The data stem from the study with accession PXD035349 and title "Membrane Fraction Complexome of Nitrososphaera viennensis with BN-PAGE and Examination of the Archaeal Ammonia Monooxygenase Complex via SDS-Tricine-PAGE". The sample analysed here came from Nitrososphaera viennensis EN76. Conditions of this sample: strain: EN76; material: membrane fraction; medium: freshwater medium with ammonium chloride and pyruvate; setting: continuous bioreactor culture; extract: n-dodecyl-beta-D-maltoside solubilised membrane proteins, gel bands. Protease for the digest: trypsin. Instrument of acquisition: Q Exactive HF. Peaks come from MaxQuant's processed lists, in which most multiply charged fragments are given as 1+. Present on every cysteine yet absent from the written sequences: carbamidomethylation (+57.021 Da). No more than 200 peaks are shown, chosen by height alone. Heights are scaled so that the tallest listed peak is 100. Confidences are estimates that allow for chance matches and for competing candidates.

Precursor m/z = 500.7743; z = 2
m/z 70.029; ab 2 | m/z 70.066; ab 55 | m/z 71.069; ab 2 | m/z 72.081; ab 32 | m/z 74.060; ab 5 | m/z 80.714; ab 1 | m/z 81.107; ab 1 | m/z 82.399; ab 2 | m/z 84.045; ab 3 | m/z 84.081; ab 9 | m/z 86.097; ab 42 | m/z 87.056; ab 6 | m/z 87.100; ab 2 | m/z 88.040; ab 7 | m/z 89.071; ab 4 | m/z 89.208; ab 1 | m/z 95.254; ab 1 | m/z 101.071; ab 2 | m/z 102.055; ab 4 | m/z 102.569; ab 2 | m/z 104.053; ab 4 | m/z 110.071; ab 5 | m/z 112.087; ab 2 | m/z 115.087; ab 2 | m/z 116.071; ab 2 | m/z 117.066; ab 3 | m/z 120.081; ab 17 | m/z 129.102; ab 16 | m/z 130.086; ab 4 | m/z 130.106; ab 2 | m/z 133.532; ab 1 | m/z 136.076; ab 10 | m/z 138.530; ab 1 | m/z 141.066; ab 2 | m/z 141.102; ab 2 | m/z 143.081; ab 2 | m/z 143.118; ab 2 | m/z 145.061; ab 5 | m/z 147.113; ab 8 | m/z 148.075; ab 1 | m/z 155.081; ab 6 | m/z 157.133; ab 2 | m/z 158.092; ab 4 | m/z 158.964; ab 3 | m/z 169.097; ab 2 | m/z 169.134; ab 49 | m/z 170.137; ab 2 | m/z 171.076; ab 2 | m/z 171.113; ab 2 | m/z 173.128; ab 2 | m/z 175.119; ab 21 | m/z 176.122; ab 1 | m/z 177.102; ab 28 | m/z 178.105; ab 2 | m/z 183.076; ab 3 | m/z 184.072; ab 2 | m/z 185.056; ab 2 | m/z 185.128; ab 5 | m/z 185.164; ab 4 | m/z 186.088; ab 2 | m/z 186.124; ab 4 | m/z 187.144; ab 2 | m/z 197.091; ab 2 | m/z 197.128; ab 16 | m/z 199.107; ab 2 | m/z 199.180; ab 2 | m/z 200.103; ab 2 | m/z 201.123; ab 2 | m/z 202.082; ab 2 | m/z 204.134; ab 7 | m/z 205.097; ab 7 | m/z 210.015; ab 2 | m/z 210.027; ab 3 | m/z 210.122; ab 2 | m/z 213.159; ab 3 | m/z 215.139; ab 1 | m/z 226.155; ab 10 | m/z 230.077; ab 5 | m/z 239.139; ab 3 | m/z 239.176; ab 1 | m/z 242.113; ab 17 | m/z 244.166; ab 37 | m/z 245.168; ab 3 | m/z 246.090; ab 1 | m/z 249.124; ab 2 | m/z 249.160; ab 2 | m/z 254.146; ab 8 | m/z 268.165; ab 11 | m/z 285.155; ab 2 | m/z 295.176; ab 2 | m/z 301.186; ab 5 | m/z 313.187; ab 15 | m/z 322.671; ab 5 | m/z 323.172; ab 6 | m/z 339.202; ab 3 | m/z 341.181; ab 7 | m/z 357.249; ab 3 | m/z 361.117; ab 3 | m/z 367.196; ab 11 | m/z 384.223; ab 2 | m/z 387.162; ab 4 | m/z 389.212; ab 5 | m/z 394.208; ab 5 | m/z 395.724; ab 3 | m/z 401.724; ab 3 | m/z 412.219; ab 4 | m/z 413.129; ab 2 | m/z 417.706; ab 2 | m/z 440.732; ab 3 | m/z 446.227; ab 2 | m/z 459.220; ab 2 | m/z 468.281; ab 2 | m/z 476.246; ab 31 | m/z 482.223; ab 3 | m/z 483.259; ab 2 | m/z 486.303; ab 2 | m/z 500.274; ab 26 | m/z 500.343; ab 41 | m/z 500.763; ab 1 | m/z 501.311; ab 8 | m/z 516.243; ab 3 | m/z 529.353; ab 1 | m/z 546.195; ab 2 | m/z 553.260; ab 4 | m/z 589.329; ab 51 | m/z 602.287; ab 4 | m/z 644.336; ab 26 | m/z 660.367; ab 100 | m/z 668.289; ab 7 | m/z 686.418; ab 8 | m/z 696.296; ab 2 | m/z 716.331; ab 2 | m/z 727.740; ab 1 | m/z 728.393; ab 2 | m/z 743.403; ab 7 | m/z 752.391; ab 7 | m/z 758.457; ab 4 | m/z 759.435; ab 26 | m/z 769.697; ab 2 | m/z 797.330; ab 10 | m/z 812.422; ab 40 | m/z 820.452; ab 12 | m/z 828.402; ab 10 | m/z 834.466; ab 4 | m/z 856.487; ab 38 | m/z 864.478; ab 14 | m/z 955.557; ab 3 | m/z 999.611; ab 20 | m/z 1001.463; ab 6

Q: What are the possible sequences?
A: SGPVALSVDR
Chance of being right: 99%

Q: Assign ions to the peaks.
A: 660.367 y6 | 70.066 imm P | 589.329 y5 | 169.134 int(PV-CO) | 86.097 imm L/I | 856.487 y8 | 72.081 imm V | 476.246 y4 | 759.435 y7 | 175.119 y1 | 242.113 b3 | 197.128 int(PV) | 313.187 a4 | 268.165 int(PVA) | 341.181 b4 | 88.040 imm D | 155.081 int(GP) | 323.172 b4-H2O | 389.212 y3 | 394.208 b5-H2O | 145.061 b2 | 185.128 int(AL) | 412.219 b5 | 158.092 y1-NH3 | 117.066 a2 | 171.113 int(VA) | 143.118 int(VA-CO) | 157.133 int(AL-CO) | 384.223 a5 | 112.087 imm R-NH3 | 170.137 int(PV-CO) 13C | 201.123 int(LS) | 173.128 int(LS-CO) | 459.220 y4-NH3 | 87.100 imm L/I 13C | 468.281 int(PVALS) | 71.069 imm P 13C | 176.122 y1 13C

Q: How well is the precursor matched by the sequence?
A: The theoretical m/z is 500.7747, which gives an error of -0.9 ppm.